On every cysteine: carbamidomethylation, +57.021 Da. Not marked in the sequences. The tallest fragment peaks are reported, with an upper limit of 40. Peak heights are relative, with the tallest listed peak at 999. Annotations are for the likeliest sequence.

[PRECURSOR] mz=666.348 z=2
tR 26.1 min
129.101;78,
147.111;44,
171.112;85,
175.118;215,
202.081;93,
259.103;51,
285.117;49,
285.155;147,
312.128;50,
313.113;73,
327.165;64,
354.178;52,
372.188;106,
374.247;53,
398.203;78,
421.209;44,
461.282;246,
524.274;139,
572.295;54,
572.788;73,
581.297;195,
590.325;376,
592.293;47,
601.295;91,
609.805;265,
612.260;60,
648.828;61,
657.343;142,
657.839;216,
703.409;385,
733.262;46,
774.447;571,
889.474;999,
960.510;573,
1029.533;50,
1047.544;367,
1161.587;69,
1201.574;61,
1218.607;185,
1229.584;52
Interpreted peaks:
* 175.118 = y1 +R
* 374.247 = y3 +AK
* 461.282 = y4 +S
* 590.325 = y5 +E
* 703.409 = y6 +L
* 774.447 = y7 +A
* 889.474 = y8 +D
* 960.510 = y9 +A
* 1047.544 = y10 +S
* 524.274 = y10(2+)
* 1161.587 = y11 +N
* 581.297 = y11(2+)
* 1218.607 = y12 +G
* 609.805 = y12(2+)
* 171.112 = b2 +LG
* 285.155 = b3 +N
* 372.188 = b4 +S
* 1029.533 = y10-H2O
* 572.295 = y11-H2O(2+)
* 572.788 = y11-NH3(2+)
* 1201.574 = y12-NH3
* 601.295 = y12-NH3(2+)
* 354.178 = b4-H2O
* 612.260 = b7-NH3
* 657.343 = parent-H2O(2+)
* 657.839 = parent-NH3(2+)
* 202.081 = int. NS
* 259.103 = int. GNS
Ranked matches: {"LGNSADALESAKR": "99%"}
Modified residues: none
Molecular formula: C54H94N18O21
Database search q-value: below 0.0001
Source protein: Peroxisomal membrane protein 11B (PEX11B, O96011)
Location: 61-73

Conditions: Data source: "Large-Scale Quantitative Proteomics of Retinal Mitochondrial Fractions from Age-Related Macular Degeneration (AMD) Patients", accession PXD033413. Organism(s): Homo sapiens. Recorded for this sample: material: retinal pigment epithelium, organelle-enriched fraction; clinical group: early AMD (Minnesota Grading System stage 2). Protein digestion was performed with trypsin. These spectra were measured on Orbitrap Fusion Lumos.